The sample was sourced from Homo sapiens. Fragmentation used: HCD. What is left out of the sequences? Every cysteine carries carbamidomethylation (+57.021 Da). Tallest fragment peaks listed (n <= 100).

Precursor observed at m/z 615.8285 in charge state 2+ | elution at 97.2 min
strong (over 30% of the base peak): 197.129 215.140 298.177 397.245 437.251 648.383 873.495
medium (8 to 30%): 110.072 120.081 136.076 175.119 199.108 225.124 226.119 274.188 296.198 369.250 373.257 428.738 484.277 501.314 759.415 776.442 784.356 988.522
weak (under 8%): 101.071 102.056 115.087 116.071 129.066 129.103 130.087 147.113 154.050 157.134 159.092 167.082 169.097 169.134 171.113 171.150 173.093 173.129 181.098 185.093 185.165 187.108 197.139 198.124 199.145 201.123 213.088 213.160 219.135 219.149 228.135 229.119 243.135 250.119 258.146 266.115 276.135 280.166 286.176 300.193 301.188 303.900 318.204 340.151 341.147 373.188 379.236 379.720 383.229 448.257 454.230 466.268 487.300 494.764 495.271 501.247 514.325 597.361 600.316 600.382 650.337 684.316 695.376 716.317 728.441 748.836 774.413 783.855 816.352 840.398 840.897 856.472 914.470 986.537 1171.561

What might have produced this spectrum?
EIDPQFQVVR
ID confidence: very strong, 99%
Could also be: none

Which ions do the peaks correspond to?
y(7) 873.495; y(5) 648.383; a(2) 215.140; y(7) 2+ 437.251; y(8) 988.522; int(PQ) 226.119; y(1) 175.119; y(6) 776.442; b(2)-H2O 225.124; y(4) 501.314; Imm-F 120.081; y(7)-NH3 2+ 428.738; y(2) 274.188; y(6)-NH3 759.415; y(3) 373.257; b(3)-H2O 340.151; Imm-Q 101.071; a(1) 102.056; b(2) 243.135; int(ID-CO) 201.123; int(DP-CO) 185.093; int(DPQ) 341.147; int(VV) 199.145; y(7)-NH3 856.472; int(PQFQ) 501.247; int(ID) 229.119; int(VV-CO) 171.150; int(PQ-CO) 198.124; int(PQF) 373.188; int(DP) 213.088; int(PQFQV) 600.316; int(QF) 276.135; int(QV) 228.135; int(IDPQ) 454.230; y(8) 2+ 494.764

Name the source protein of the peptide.
Keratin, type II cytoskeletal 78 (KRT78, Q8N1N4), residues 99 to 108.

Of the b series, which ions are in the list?
b2.

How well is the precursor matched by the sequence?
That is an error of +1.6 ppm, since the calculated m/z is 615.8275.